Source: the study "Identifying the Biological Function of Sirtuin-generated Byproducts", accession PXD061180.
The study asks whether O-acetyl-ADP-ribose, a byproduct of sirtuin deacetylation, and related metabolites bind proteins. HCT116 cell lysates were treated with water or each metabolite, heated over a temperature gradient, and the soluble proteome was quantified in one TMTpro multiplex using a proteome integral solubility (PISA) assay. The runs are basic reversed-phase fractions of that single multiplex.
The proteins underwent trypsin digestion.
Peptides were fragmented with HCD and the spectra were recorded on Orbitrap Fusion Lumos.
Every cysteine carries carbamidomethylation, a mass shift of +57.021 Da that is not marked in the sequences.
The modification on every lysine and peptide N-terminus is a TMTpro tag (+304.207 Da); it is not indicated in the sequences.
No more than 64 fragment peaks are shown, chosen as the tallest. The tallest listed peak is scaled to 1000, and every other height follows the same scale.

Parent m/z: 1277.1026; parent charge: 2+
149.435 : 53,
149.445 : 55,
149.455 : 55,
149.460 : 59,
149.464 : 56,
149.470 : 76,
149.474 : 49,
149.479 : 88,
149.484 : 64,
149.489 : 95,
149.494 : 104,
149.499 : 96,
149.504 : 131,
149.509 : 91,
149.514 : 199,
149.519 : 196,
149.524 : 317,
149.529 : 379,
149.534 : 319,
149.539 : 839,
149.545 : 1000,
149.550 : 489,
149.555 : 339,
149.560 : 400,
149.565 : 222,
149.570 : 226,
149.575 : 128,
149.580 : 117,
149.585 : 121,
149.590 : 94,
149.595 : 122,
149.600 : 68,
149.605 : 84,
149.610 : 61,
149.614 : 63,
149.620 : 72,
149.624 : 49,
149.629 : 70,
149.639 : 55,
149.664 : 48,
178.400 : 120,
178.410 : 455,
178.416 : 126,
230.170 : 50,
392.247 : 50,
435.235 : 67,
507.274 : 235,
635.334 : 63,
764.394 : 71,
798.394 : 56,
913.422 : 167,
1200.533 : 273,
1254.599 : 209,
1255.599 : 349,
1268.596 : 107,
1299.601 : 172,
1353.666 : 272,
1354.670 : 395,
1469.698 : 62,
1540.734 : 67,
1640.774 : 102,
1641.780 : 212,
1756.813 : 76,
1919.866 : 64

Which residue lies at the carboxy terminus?
That is arginine (R).

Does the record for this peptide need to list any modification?
No modifications to list.

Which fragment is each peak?
* 435.235 = y3 +PYR
* 764.394 = y6 +EVT
* 1254.599 = y10
* 1353.666 = y11 +V
* 1640.774 = y14 +TAD
* 392.247 = b1 +S
* 507.274 = b2 +D
* 635.334 = b3 +Q
* 798.394 = b4 +Y
* 913.422 = b5 +D
* 1200.533 = b8 +TAD
* 1299.601 = b9 +V
* 1268.596 = p-NH3^2
* 1354.670 = y11+i

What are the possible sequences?
SDQYDTADVPTYEEVTPYR - 99%

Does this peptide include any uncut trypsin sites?
None.

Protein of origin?
MAGUK p55 subfamily member 7 (MPP7, Q5T2T1), residues 343 to 361.

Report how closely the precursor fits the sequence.
The mass error is +1.1 ppm, as the calculated m/z is 1277.1012.